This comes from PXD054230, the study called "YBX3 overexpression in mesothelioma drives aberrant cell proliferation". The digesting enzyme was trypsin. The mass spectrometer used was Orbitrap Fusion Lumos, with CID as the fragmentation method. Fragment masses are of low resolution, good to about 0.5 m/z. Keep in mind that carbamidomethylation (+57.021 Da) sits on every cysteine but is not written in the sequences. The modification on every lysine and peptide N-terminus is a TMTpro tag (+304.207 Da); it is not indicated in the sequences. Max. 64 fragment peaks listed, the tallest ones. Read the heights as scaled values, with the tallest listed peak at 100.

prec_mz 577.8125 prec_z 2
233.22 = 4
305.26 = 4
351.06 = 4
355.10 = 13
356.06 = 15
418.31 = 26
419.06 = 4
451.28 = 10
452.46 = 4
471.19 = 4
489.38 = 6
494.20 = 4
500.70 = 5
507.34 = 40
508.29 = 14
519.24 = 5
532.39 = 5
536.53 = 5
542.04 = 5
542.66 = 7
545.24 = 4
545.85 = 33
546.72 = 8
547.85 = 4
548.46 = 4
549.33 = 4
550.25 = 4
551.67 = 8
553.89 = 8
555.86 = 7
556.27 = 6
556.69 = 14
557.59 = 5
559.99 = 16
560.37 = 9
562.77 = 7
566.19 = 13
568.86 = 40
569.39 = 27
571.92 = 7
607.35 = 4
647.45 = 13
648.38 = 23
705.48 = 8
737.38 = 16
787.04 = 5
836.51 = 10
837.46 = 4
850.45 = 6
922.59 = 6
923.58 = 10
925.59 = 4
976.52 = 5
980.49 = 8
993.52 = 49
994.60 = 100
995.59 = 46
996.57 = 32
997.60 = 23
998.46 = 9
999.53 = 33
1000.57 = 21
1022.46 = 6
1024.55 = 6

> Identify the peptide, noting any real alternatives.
{"LTEGMSGR": "99%"}

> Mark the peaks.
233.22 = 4 [?]
305.26 = 4 [?]
351.06 = 4 [?]
355.10 = 13 [?]
356.06 = 15 [?]
418.31 = 26 [b1]
419.06 = 4 [?]
451.28 = 10 [?]
452.46 = 4 [?]
471.19 = 4 [?]
489.38 = 6 [?]
494.20 = 4 [?]
500.70 = 5 [?]
507.34 = 40 [y5]
508.29 = 14 [y5 isotope]
519.24 = 5 [?]
532.39 = 5 [?]
536.53 = 5 [?]
542.04 = 5 [?]
542.66 = 7 [?]
545.24 = 4 [?]
545.85 = 33 [?]
546.72 = 8 [?]
547.85 = 4 [?]
548.46 = 4 [?]
549.33 = 4 [?]
550.25 = 4 [?]
551.67 = 8 [?]
553.89 = 8 [?]
555.86 = 7 [?]
556.27 = 6 [?]
556.69 = 14 [?]
557.59 = 5 [?]
559.99 = 16 [?]
560.37 = 9 [?]
562.77 = 7 [?]
566.19 = 13 [?]
568.86 = 40 [precursor-H2O++]
569.39 = 27 [?]
571.92 = 7 [?]
607.35 = 4 [?]
647.45 = 13 [?]
648.38 = 23 [b3]
705.48 = 8 [b4]
737.38 = 16 [y7]
787.04 = 5 [?]
836.51 = 10 [b5]
837.46 = 4 [b5 isotope]
850.45 = 6 [?]
922.59 = 6 [?]
923.58 = 10 [b6]
925.59 = 4 [?]
976.52 = 5 [?]
980.49 = 8 [b7]
993.52 = 49 [?]
994.60 = 100 [?]
995.59 = 46 [?]
996.57 = 32 [?]
997.60 = 23 [?]
998.46 = 9 [?]
999.53 = 33 [?]
1000.57 = 21 [?]
1022.46 = 6 [?]
1024.55 = 6 [?]

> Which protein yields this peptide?
ATPase family AAA domain-containing protein 3A (ATAD3A, Q9NVI7), residues 521 to 528; the same sequence is also encoded elsewhere (other genes: 1).

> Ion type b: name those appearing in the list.
b1, b3, b4, b5, b6 and b7.

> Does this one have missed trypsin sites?
There are none.

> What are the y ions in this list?
y5 and y7.